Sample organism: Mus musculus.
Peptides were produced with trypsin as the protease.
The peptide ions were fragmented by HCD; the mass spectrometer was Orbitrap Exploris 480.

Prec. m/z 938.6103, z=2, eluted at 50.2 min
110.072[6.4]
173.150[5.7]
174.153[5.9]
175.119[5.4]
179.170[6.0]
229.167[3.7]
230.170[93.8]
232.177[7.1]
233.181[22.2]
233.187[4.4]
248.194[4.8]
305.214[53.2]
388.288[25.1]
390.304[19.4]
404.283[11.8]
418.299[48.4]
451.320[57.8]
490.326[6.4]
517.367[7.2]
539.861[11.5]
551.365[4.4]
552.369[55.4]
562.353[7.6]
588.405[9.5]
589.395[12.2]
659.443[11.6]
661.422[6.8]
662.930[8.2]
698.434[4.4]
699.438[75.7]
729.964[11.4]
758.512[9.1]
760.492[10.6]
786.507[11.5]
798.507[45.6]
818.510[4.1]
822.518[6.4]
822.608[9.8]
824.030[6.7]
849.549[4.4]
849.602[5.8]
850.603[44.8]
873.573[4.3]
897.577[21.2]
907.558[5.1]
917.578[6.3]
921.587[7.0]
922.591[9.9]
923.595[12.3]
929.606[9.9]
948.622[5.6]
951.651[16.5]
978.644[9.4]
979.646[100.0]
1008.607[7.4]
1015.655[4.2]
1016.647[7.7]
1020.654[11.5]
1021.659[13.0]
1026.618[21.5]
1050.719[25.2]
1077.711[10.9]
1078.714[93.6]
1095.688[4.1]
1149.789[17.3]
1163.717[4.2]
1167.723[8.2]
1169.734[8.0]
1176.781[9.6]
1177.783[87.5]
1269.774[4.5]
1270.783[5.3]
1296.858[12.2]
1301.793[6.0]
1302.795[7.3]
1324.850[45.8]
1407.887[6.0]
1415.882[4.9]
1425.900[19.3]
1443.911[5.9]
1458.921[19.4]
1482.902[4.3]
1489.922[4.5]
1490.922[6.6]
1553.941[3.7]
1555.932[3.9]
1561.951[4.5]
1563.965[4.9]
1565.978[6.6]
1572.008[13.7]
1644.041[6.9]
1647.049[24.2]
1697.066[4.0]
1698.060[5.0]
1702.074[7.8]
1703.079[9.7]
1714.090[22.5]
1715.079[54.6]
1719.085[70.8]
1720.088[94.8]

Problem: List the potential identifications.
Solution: [TMTpro]-LK[TMTpro]EVVFTK[TMTpro] [firm]

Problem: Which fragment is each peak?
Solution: 451.320 -> y1, 552.369 -> y2, 699.438 -> y3, 798.507 -> y4, 897.577 -> y5, 1026.618 -> y6, 1458.921 -> y7, 729.964 -> y7(2+), 418.299 -> b1, 850.603 -> b2, 979.646 -> b3, 1078.714 -> b4, 539.861 -> b4(2+), 1177.783 -> b5, 589.395 -> b5(2+), 1324.850 -> b6, 662.930 -> b6(2+), 1425.900 -> b7, 1008.607 -> y6-18, 1407.887 -> b7-18, 390.304 -> a1, 822.608 -> a2, 951.651 -> a3, 1050.719 -> a4, 1149.789 -> a5, 1296.858 -> a6, 929.606 -> precursor-18(2+), 562.353 -> int K[TMTpro]E, 661.422 -> int K[TMTpro]EV, 760.492 -> int K[TMTpro]EVV, 305.214 -> tag ion

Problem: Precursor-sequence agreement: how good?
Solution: The m/z calculates to 938.6080, so the error is +2.4 ppm.

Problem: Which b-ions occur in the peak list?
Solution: b1, b2, b3, b4, b5, b6 and b7.

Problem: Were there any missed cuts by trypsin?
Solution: 1, on the C-terminal side of K2.